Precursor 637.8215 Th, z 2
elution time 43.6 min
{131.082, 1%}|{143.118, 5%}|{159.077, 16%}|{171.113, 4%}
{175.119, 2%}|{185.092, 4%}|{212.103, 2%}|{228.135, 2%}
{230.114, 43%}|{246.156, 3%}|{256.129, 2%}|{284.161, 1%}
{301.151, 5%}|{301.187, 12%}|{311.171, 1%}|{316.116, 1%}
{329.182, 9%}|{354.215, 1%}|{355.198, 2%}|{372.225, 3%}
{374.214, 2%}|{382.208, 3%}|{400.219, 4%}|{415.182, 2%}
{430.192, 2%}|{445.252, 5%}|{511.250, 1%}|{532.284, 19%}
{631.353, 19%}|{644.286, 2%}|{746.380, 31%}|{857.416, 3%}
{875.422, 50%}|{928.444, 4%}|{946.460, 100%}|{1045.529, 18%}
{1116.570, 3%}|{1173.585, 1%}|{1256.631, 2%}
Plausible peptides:
  TGAVAEDVSAQAR (99%)
Molecular formula: C51H87N17O21
Calculated monoisotopic mass: 1273.6262 Da
Intensity explained: 95%
Measured neutral mass: 1273.628 Da
Fragment matches: 131.082: a2 | 143.118: internal-AV-CO | 159.077: b2 | 171.113: internal-AV | 175.119: y1 | 212.103: b3-H2O | 228.135: internal-GAV | 230.114: b3 | 246.156: y2 | 301.187: a4 | 311.171: b4-H2O | 316.116: internal-AED | 329.182: b4 | 372.225: a5 | 374.214: y3 | 382.208: b5-H2O | 400.219: b5 | 415.182: internal-VAED | 445.252: y4 | 511.250: b6-H2O | 532.284: y5 | 631.353: y6 | 644.286: b7 | 746.380: y7 | 857.416: y8-H2O | 875.422: y8 | 928.444: y9-H2O | 946.460: y9 | 1045.529: y10 | 1116.570: y11 | 1173.585: y12

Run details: The specimen is from Salmonella enterica subsp. enterica serovar Typhimurium str. 14028S. The sample: strain: 14028s (NCTC 12023); genotype: wild type; material: whole cell lysate; treatment: growth temperature 20 °C; medium: LB medium. Peptides were produced with trypsin as the protease. Mass spectrometer: Q Exactive.